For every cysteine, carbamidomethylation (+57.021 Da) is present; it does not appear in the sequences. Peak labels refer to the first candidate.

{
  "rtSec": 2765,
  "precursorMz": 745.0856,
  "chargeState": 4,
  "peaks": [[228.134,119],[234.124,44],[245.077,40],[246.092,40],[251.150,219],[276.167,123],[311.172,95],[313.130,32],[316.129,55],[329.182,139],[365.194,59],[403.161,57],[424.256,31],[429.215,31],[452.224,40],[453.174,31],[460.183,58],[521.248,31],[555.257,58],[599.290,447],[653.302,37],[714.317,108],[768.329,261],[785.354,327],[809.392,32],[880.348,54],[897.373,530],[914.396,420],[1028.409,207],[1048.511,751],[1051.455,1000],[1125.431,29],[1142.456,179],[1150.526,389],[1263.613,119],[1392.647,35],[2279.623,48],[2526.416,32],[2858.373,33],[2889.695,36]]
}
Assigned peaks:
| m/z | ion |
|---|---|
| 276.167 | y2 +TR |
| 599.290 | y5 +GHE |
| 714.317 | y6 +D |
| 785.354 | y7 +A |
| 914.396 | y8 +E |
| 1051.455 | y9 +H |
| 1150.526 | y10 +V |
| 1263.613 | y11 +L |
| 1392.647 | y12 +E |
| 251.150 | b2 +IH |
| 365.194 | b3 +N |
| 452.224 | b4 +S |
| 653.302 | b6 +SN |
| 768.329 | b7 +D |
| 897.373 | b8 +E |
| 1028.409 | b9 +M |
| 1142.456 | b10 +N |
| 521.248 | b5-18 |
| 880.348 | b8-17 |
| 1125.431 | b10-17 |
| 228.134 | int. NL |
| 245.077 | int. DE |
| 246.092 | int. MN |
| 316.129 | int. WE |
| 403.161 | int. SWE |
| 429.215 | int. WEL |
| 453.174 | int. HEAD |
| 460.183 | int. GSWE |
Best candidate: IHNSSNDEMNLGSWELVHEADGHETR
Reliability: 0.99
Error: +2.6 ppm | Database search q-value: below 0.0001

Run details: Sample organism: Schistosoma mansoni. Experimental condition: material: esophageal fragment; time: adult, 45 days after mouse infection. Protease for the digest: trypsin.